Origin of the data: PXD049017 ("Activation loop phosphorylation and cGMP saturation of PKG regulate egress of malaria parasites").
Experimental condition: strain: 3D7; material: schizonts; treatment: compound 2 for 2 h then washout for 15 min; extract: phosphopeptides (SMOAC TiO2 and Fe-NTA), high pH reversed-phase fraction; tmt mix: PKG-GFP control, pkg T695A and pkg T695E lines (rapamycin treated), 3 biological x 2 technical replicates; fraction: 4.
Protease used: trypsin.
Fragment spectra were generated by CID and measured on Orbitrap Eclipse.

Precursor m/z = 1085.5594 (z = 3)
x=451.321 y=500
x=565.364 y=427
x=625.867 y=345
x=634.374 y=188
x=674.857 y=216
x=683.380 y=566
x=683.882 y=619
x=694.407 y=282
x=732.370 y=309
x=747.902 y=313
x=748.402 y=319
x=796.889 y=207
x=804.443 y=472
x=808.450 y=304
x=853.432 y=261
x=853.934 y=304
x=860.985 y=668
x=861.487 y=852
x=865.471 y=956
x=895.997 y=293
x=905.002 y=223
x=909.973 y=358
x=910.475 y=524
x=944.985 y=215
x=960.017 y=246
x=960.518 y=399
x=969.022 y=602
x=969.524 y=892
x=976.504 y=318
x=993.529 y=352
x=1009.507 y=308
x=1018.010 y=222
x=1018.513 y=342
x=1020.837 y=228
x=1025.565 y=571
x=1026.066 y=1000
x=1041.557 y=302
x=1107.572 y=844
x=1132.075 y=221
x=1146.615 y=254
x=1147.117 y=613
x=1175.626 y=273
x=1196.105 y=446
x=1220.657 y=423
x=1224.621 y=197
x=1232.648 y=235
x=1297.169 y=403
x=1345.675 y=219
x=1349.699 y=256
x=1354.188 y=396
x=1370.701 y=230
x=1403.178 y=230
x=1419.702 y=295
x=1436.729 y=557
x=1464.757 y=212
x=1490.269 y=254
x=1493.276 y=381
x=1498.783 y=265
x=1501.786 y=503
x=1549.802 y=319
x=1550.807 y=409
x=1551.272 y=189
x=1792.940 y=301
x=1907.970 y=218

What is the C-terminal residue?
Lysine, written K.

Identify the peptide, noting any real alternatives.
(+304.21)-LSEK(+304.21)S(+79.97)DDEILSEINQGNENK(+304.21), probable, 90%; (+304.21)-LS(+79.97)EK(+304.21)SDDEILSEINQGNENK(+304.21), unlikely, 5%
Same sequence; the site is what is uncertain.

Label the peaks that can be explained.
1026.07 → b13-H3PO4 2+ M+1
865.47 → y5
969.52 → b12-H3PO4 2+ M+1
861.49 → b10-H3PO4 2+ M+1
1107.57 → y7
860.99 → b10-H3PO4 2+
683.88 → b7-H3PO4 2+ M+1
1147.12 → b15-H3PO4 2+ M+1
969.02 → b12-H3PO4 2+
1025.57 → b13-H3PO4 2+
683.38 → b7-H3PO4 2+
1436.73 → y10
910.48 → b10 2+ M+1
451.32 → y1
804.44 → b9-H3PO4 2+
565.36 → y2
1220.66 → y8
1550.81 → y11 M+1
909.97 → b10 2+
993.53 → y6
625.87 → b6-H3PO4 2+
1018.51 → b12 2+ M+1
1549.80 → y11
748.40 → b8-H3PO4 2+ M+1
976.50 → y6-NH3
747.90 → b8-H3PO4 2+
732.37 → b7 2+
1009.51 → b12-NH3 2+
808.45 → y4
853.93 → b9 2+ M+1
1419.70 → y10-NH3
694.41 → y3
853.43 → b9 2+
1349.70 → y9
1146.62 → b15-H3PO4 2+
1018.01 → b12 2+
674.86 → b6 2+
944.99 → b11-NH3 2+
796.89 → b8 2+
634.37 → b3

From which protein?
Histone-lysine N-methyltransferase, H3 lysine-4 specific (PF3D7_1221000, Q8I5K3), residues 22 to 41.

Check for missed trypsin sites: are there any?
Uncut after K4; total 1.